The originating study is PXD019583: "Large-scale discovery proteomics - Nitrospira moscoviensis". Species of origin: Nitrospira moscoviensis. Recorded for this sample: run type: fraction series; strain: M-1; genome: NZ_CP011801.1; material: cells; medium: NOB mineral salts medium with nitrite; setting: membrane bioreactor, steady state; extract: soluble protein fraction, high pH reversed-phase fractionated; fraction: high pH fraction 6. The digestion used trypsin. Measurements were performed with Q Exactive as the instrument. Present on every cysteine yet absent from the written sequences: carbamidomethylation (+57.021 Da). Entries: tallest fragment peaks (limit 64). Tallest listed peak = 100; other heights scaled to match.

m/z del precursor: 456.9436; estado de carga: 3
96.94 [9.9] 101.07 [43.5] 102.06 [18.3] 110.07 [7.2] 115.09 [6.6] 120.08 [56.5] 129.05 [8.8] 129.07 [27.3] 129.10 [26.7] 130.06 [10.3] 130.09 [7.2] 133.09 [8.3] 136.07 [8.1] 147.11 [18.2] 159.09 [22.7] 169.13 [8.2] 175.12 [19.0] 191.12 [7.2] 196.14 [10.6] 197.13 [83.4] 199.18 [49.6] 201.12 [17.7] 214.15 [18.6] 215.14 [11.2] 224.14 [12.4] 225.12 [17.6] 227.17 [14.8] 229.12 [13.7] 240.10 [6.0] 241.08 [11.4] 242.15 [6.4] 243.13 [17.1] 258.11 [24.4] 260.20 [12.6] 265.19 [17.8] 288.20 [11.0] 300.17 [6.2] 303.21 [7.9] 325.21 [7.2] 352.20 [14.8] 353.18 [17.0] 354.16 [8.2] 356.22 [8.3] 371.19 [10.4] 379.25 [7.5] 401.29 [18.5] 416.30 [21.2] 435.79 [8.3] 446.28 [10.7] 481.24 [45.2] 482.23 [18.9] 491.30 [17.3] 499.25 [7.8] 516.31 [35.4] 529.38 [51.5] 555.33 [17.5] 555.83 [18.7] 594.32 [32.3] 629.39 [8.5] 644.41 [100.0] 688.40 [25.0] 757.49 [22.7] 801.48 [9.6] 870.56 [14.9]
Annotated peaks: y1 +K (147.11) | y2 +R (303.21) | y3 +L (416.30) | y4 +L (529.38) | y4++ (265.19) | y5 +D (644.41) | y6 +I (757.49) | y6++ (379.25) | y7 +L (870.56) | y7++ (435.79) | b2 +QI (242.15) | b4 +QE (499.25) | y1-H2O (129.10) | y1-NH3 (130.09) | y9-H2O++ (555.33) | y9-NH3++ (555.83) | b2-H2O (224.14) | b2-NH3 (225.12) | b3-H2O (352.20) | b3-NH3 (353.18) | b4-H2O (481.24) | b5-H2O (594.32) | a1 (101.07) | a2 (214.15) | int. LI-CO (199.18) | int. ID-CO (201.12) | int. EL-CO (215.14) | int. LI (227.17) | int. ID (229.12) | int. QE-H2O (240.10) | int. EL (243.13) | int. QE (258.11) | int. ELI (356.22) | int. IQE (371.19) | E immonium (102.06)
Sequences that fit:
#1 QIQELIDLLRK [confident, 99%]
Calculated mass: 1367.8136 Da
Precursor mass error: -3.4 ppm
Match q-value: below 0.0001
Source protein: Biotin carboxyl carrier protein of acetyl-CoA carboxylase (accB, A0A0K2GC14)
Location: 40-50
Measured neutral mass: 1367.809 Da